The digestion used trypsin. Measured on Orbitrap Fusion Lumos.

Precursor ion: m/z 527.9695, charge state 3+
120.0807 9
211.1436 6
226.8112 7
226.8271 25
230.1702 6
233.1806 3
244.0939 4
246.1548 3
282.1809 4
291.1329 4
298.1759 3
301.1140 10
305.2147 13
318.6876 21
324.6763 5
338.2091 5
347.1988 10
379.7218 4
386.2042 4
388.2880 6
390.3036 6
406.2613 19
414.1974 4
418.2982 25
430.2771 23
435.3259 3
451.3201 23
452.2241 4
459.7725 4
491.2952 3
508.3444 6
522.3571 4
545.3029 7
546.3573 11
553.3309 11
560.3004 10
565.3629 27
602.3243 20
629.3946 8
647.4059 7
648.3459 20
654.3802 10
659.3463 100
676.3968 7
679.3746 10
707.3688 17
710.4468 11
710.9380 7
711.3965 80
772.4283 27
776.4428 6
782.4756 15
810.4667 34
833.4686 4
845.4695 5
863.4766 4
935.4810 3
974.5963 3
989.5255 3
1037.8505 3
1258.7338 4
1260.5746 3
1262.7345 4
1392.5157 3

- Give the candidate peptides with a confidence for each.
  [TMTpro]-TFTGVLGGDAIAR
Conf.: confident, 99%

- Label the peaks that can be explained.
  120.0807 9 immonium F
211.1436 6 unassigned
226.8112 7 unassigned
226.8271 25 unassigned
230.1702 6 unassigned
233.1806 3 unassigned
244.0939 4 int GDA
246.1548 3 y2
282.1809 4 unassigned
291.1329 4 unassigned
298.1759 3 unassigned
301.1140 10 int GGDA
305.2147 13 whole tag
318.6876 21 unassigned
324.6763 5 unassigned
338.2091 5 unassigned
347.1988 10 unassigned
379.7218 4 unassigned
386.2042 4 unassigned
388.2880 6 unassigned
390.3036 6 unassigned
406.2613 19 b1
414.1974 4 unassigned
418.2982 25 unassigned
430.2771 23 y4
435.3259 3 unassigned
451.3201 23 unassigned
452.2241 4 unassigned
459.7725 4 unassigned
491.2952 3 unassigned
508.3444 6 unassigned
522.3571 4 unassigned
545.3029 7 y5
546.3573 11 unassigned
553.3309 11 b2
560.3004 10 unassigned
565.3629 27 unassigned
602.3243 20 y6
629.3946 8 unassigned
647.4059 7 unassigned
648.3459 20 unassigned
654.3802 10 b3
659.3463 100 y7
676.3968 7 unassigned
679.3746 10 unassigned
707.3688 17 unassigned
710.4468 11 unassigned
710.9380 7 unassigned
711.3965 80 b4
772.4283 27 y8
776.4428 6 unassigned
782.4756 15 a5
810.4667 34 b5
833.4686 4 unassigned
845.4695 5 unassigned
863.4766 4 unassigned
935.4810 3 unassigned
974.5963 3 unassigned
989.5255 3 unassigned
1037.8505 3 unassigned
1258.7338 4 unassigned
1260.5746 3 unassigned
1262.7345 4 unassigned
1392.5157 3 unassigned

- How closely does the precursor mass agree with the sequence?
  Error in ppm: +1.2 (calculated m/z 527.9688).